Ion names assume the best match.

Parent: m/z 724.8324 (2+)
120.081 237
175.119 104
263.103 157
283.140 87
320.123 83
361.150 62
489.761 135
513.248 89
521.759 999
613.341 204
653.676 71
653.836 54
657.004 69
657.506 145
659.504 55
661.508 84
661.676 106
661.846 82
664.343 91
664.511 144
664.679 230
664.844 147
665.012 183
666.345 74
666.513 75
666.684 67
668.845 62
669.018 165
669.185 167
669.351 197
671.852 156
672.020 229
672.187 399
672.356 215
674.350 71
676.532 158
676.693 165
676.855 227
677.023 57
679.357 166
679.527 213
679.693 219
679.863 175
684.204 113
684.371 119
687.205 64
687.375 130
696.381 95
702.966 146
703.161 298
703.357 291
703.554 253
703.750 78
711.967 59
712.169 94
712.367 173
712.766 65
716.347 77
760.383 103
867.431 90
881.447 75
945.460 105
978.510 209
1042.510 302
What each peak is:
y1 175.119
y7 613.341
y8 760.383
y10 945.460
y11 1042.510
y11++ 521.759
b2 263.103
b3 320.123
y8-CH4SO 696.381
y11-CH4SO 978.510
y11-CH4SO++ 489.761
y11-NH3++ 513.248
PGQ internal 283.140
immonium F 120.081
First choice: FDGSPGQM[+15.9949]GGGGPLR
Probability: 99%
Modified residues: oxidation on M8; Molecular formula: C60H93N19O21S; Theoretical neutral mass: 1447.6514 Da; Intensity explained: 30%; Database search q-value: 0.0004; Source protein: Pre-mRNA cleavage complex 2 protein Pcf11 (PCF11, O94913); Taxon: Homo sapiens; Precursor neutral mass: 1447.650 Da; Residues whose order the peaks leave open: F1-D2, G6-Q7, G9-L14

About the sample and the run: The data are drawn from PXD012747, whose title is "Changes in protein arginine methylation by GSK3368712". Organism: Homo sapiens. Proteins were digested with trypsin. Precursors were fragmented using HCD.